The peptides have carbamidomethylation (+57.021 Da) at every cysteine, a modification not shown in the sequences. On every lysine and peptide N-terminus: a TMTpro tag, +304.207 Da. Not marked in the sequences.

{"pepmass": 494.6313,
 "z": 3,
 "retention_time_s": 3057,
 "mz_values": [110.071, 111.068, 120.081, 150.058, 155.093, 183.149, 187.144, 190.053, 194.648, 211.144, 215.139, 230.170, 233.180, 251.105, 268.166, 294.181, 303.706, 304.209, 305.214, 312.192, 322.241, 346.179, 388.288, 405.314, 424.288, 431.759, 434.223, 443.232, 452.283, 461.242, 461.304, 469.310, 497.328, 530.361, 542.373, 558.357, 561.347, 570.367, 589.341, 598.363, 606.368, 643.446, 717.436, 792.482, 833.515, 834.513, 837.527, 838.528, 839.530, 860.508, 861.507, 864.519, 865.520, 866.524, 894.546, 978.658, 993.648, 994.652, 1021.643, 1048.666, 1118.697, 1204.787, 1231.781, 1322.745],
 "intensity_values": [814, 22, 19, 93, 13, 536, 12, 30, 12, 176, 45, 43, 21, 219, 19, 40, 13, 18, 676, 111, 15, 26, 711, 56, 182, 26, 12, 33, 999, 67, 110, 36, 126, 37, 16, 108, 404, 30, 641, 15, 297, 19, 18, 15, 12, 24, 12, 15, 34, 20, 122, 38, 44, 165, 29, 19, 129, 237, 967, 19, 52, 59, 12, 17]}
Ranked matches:
1. FHKPITM - 98%
Mods: only the fixed ones
Calculated mass: 1480.8721 Da
Precursor mass error: -0.0 ppm
Bonds covered: 6 of 6
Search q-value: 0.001
Neutral mass: 1480.872 Da
Order not shown by the fragments: none
Interpreted peaks: {"110.07": "H immonium", "120.08": "F immonium", "150.06": "y1", "183.15": "int. PI-CO", "187.14": "int. IT-CO", "211.14": "int. PI", "215.14": "int. IT", "251.11": "y2", "294.18": "int. PIT-H2O", "305.21": "whole tag", "312.19": "int. PIT", "346.18": "y3-H2O", "424.29": "a1", "443.23": "y4-H2O", "452.28": "b1", "461.24": "y4", "530.36": "int. KP", "542.37": "int. HK-CO", "561.35": "a2", "570.37": "int. HK", "589.34": "b2", "643.45": "int. KPI", "993.65": "a3", "1021.64": "b3", "1118.70": "b4", "1231.78": "b5"}

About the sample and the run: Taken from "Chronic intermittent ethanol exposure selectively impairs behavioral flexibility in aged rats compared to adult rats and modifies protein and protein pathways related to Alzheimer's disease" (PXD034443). Organism(s): Rattus norvegicus. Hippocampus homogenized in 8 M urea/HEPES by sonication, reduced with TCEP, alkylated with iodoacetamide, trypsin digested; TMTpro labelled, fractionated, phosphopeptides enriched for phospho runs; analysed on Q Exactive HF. Sample conditions: material: hippocampus; time: young adult (8 weeks old at start); tmt mix: ethanol gavage and water gavage rats; fraction: 20. enzyme=trypsin. The peptides were measured on Q Exactive HF.